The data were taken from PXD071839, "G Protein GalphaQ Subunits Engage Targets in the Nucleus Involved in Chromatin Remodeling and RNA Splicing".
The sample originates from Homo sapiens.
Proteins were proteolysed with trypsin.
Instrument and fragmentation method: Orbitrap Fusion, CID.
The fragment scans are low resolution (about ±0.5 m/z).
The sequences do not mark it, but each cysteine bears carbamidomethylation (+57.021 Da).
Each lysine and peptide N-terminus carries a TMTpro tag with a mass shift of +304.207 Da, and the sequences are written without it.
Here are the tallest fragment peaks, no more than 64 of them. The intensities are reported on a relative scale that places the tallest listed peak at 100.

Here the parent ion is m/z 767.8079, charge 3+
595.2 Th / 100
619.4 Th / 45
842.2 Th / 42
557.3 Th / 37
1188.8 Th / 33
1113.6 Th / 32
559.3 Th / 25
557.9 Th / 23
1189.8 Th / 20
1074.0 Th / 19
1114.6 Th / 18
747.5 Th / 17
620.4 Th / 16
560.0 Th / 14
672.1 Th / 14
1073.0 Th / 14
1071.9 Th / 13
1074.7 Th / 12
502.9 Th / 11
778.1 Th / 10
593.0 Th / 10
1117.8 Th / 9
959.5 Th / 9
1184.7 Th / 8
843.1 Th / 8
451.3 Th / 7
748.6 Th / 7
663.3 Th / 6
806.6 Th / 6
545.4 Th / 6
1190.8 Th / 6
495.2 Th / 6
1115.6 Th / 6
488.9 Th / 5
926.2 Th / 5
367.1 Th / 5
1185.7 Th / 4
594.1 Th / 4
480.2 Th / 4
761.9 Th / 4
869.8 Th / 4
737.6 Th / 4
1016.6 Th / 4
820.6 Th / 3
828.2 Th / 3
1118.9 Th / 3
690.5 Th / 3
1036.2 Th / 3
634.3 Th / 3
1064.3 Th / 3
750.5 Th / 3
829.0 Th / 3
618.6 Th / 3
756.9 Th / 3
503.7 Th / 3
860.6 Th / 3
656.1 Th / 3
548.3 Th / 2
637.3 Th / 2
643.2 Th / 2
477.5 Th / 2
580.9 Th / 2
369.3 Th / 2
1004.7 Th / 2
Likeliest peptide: KGPLIAPGPDGAPAK, 99%
Chemical formula: C87[13C]21H180N20[15N]6O27; Monoisotopic mass: 2300.4038 Da; Cleavages seen: 10 of 14; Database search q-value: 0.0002; Protein: Sodium- and chloride-dependent creatine transporter 1 (SLC6A8, P48029); Order not fixed by the main ion series: G2-L4, P9-D10, P13-A14
Peaks accounted for:
595.2 Th / 100 [b6(2+)]
619.4 Th / 45 [y3]
842.2 Th / 42 [b12(2+)]
557.3 Th / 37 [y9(2+)]
1188.8 Th / 33 [b6]
1113.6 Th / 32 [y9]
559.3 Th / 25 [b5(2+)]
557.9 Th / 23 [unknown]
1189.8 Th / 20 [b6 iso1]
1074.0 Th / 19 [unknown]
1114.6 Th / 18 [y9 iso1]
747.5 Th / 17 [y5]
620.4 Th / 16 [y3 iso1]
560.0 Th / 14 [unknown]
672.1 Th / 14 [b8(2+)]
1073.0 Th / 14 [unknown]
1071.9 Th / 13 [unknown]
1074.7 Th / 12 [unknown]
502.9 Th / 11 [b4(2+)]
778.1 Th / 10 [b10(2+)]
593.0 Th / 10 [y10(2+)]
1117.8 Th / 9 [b5]
959.5 Th / 9 [y7]
1184.7 Th / 8 [y10]
843.1 Th / 8 [unknown]
451.3 Th / 7 [y1]
748.6 Th / 7 [y5 iso1]
663.3 Th / 6 [unknown]
806.6 Th / 6 [b11(2+)]
545.4 Th / 6 [unknown]
1190.8 Th / 6 [unknown]
495.2 Th / 6 [unknown]
1115.6 Th / 6 [unknown]
488.9 Th / 5 [unknown]
926.2 Th / 5 [b14(2+)]
367.1 Th / 5 [unknown]
1185.7 Th / 4 [y10 iso1]
594.1 Th / 4 [unknown]
480.2 Th / 4 [unknown]
761.9 Th / 4 [unknown]
869.8 Th / 4 [unknown]
737.6 Th / 4 [b1]
1016.6 Th / 4 [y8]
820.6 Th / 3 [unknown]
828.2 Th / 3 [unknown]
1118.9 Th / 3 [b5 iso1]
690.5 Th / 3 [y4]
1036.2 Th / 3 [unknown]
634.3 Th / 3 [unknown]
1064.3 Th / 3 [unknown]
750.5 Th / 3 [unknown]
829.0 Th / 3 [unknown]
618.6 Th / 3 [unknown]
756.9 Th / 3 [unknown]
503.7 Th / 3 [unknown]
860.6 Th / 3 [unknown]
656.1 Th / 3 [unknown]
548.3 Th / 2 [unknown]
637.3 Th / 2 [unknown]
643.2 Th / 2 [unknown]
477.5 Th / 2 [unknown]
580.9 Th / 2 [unknown]
369.3 Th / 2 [b1(2+)]
1004.7 Th / 2 [b4]